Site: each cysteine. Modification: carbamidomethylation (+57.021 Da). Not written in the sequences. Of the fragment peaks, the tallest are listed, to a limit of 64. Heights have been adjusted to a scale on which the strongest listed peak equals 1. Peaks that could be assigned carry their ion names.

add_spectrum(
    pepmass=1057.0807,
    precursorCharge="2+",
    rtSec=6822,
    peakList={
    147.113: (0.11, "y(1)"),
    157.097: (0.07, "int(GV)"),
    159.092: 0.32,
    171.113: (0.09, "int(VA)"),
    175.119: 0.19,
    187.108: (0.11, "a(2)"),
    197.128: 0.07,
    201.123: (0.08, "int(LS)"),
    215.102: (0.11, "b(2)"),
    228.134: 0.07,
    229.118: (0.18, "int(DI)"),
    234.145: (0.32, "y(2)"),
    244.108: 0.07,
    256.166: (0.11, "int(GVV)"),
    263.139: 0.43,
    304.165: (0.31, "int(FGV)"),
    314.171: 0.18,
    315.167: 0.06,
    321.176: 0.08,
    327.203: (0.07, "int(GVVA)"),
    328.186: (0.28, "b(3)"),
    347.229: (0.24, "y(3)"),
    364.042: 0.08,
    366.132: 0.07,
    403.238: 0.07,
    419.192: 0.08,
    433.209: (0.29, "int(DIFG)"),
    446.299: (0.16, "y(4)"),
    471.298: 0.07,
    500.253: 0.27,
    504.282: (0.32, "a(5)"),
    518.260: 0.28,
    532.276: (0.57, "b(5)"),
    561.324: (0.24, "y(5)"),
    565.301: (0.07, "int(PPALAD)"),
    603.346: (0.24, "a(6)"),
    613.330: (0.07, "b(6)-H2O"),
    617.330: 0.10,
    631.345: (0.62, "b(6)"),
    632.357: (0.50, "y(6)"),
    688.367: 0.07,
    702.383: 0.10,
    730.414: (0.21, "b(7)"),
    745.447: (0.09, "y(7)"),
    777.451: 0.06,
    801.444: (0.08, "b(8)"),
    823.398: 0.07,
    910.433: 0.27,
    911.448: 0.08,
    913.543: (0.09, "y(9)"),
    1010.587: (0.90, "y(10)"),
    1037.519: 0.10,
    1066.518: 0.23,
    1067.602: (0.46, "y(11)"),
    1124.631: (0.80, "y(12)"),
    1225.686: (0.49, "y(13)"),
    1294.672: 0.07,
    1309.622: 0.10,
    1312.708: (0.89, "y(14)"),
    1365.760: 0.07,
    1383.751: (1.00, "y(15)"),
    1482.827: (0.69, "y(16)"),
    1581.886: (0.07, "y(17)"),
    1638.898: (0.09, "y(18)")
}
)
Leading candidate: VDIFGVVASTGGPPALADVLSK
Probability: 99%
Modifications: none; Formula: C96H157N23O30; Calculated mass: 2112.1467 Da; Mass error: +0.1 ppm; Intensity explained: 75%; From protein: Protein-glutamate methylesterase/protein-glutamine glutaminase 3 (cheB3, Q1CZL0); Protein positions: 158-179; Species: Myxococcus xanthus

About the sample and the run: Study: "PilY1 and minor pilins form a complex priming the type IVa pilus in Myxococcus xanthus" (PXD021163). The biological source of the sample is Myxococcus xanthus DK 1622. Sample conditions: strain: DK1622 derivative. The digest was prepared with trypsin. Which instrument? Q Exactive.